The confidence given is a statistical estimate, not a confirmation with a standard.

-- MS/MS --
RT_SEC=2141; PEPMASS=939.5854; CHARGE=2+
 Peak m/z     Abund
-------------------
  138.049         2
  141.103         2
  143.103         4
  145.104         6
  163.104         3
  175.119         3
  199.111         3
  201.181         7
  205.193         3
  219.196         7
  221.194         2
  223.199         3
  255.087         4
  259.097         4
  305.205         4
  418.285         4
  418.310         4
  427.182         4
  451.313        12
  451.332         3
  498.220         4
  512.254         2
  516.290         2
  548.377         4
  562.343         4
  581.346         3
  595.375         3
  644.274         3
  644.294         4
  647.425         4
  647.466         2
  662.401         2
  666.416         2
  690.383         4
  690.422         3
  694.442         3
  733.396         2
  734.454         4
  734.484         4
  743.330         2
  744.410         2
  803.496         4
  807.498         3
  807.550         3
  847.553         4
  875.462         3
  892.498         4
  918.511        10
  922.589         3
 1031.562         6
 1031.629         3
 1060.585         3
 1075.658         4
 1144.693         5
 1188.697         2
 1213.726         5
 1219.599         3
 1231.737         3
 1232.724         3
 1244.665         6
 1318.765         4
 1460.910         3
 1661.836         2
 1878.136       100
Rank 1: [+304.2054]-LGSQLDILSPVK[+304.2054]
How sure: 99%
Next best: n/a
PTMs: an iTRAQ 8-plex tag on the N-terminus and an iTRAQ 8-plex tag on K12
Elemental formula: C71[13C]14H148N20[15N]2O24
Precursor mass error: +6.1 ppm
Share of listed intensity explained: 17%
Cleavages seen: 8 of 11
Protein's organism: Arachis hypogaea
Fragment annotation:
451.313,y1
918.511,b6
1144.693,b8
1213.726,b9-H2O
847.553,y5
734.484,y4
562.343,b3
803.496,b5
1075.658,y7
1231.737,b9
690.422,b4

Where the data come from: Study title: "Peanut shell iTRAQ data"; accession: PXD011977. In terms of species, the sample is from Arachis hypogaea. Sample conditions: run type: fraction series; material: shell; extract: high-pH reversed-phase peptide fraction; itraq channels: mixed treatment conditions. Peptides were produced with trypsin as the protease. Spectra from TripleTOF 5600.